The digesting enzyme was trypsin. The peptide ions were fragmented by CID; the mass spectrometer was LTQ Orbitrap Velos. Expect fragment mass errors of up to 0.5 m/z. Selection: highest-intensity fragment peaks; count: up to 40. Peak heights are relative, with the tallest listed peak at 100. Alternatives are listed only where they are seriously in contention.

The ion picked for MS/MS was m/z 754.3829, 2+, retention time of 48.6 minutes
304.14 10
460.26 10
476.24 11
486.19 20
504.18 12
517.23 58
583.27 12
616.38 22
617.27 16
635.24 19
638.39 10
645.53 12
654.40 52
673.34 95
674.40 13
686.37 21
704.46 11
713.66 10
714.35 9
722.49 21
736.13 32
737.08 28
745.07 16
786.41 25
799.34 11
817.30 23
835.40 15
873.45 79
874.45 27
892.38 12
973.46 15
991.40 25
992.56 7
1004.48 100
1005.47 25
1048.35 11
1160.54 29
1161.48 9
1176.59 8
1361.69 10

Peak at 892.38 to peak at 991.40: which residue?
The interval measures 99.02 and matches valine (V), residue mass 99.07.

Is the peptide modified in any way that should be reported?
Yes, it carries oxidation on M3.

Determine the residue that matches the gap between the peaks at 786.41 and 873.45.
Here the gap is 87.04, a match for serine (S) with its residue mass of 87.03.

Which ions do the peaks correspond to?
460.26 y4 | 517.23 y5 +G | 616.38 y6 +V | 673.34 y7 +G | 786.41 y8 +L | 873.45 y9 +S | 1004.48 y10 +M | 1160.54 y12 +GV | 654.40 y13 2+ +M[Oxidation] | 504.18 b5 | 635.24 b6 +M | 835.40 b8 +SL | 892.38 b9 +G | 991.40 b10 +V | 1048.35 b11 +G | 1176.59 b12 +Q | 1361.69 b14 +NA | 486.19 b5-H2O | 817.30 b8-H2O | 973.46 b10-H2O | 476.24 a5 | 674.40 y7 iso1 | 874.45 y9 iso1 | 992.56 b10 iso1 | 1005.47 y10 iso1 | 1161.48 y12 iso1

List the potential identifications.
SIM[Oxidation]GVMSLGVGQNAK
Certainty: 0.99

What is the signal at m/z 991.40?
You are looking at b10 at m/z 991.40, which corresponds to the first 10 residues (SIMGVMSLGV), charge 1+.